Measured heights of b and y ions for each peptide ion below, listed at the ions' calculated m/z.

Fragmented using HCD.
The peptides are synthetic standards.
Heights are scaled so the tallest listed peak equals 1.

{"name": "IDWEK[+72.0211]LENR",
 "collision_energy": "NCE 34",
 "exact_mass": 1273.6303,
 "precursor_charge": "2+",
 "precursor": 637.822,
 "mz": [175.119,229.118,289.162,366.206,415.198,418.204,523.767,531.289,544.240,731.405,860.447,1046.526,1161.553],
 "int": [0.33,0.18,0.37,0.04,0.08,0.30,0.03,0.52,0.06,1.00,0.81,0.60,0.74],
 "annotation": ["y(1)+","b(2)+","y(2)+","y(5)++","b(3)+","y(3)+","y(7)++","y(4)+","b(4)+","y(5)+","y(6)+","y(7)+","y(8)+"]}

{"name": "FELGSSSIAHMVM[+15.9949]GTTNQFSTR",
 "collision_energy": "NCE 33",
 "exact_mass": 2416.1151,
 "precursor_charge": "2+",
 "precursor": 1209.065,
 "mz": [175.119,276.167,277.118,363.199,390.202,510.267,534.256,638.326,752.369,763.348,853.416,954.464,1011.485,1029.500,1158.521,1160.541,1257.589,1259.609,1388.630,1525.689,1596.726],
 "int": [0.33,0.11,0.59,0.16,0.15,0.20,0.15,0.14,0.22,0.33,0.32,0.22,1.00,0.33,0.33,0.56,0.34,0.31,0.41,0.27,0.31],
 "annotation": ["y(1)+","y(2)+","b(2)+","y(3)+","b(3)+","y(4)+","b(5)+","y(5)+","y(6)+","y(13)++","y(7)+","y(8)+","y(9)+","b(10)+","y(10)+","b(11)+","y(11)+","b(12)+","y(12)+","y(13)+","y(14)+"]}

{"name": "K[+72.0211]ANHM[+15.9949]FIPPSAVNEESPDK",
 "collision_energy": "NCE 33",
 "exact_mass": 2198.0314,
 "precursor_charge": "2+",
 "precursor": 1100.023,
 "mz": [147.113,262.140,272.160,359.193,446.225,1124.556],
 "int": [0.19,0.10,0.34,0.81,1.00,0.11],
 "annotation": ["y(1)+","y(2)+","b(2)+","y(3)+","y(4)+","b(9)+"]}

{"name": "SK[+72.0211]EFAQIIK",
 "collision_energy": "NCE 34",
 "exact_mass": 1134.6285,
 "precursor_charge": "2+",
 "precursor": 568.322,
 "mz": [147.113,260.197,288.155,373.281,417.198,501.340,524.805,572.377,635.304,719.445,763.362,848.488,876.446,1048.604],
 "int": [0.33,0.25,0.57,0.16,0.28,0.09,0.08,0.24,0.04,0.48,0.05,1.00,0.03,0.02],
 "annotation": ["y(1)+","y(2)+","b(2)+","y(3)+","b(3)+","y(4)+","y(8)++","y(5)+","b(5)+","y(6)+","b(6)+","y(7)+","b(7)+","y(8)+"]}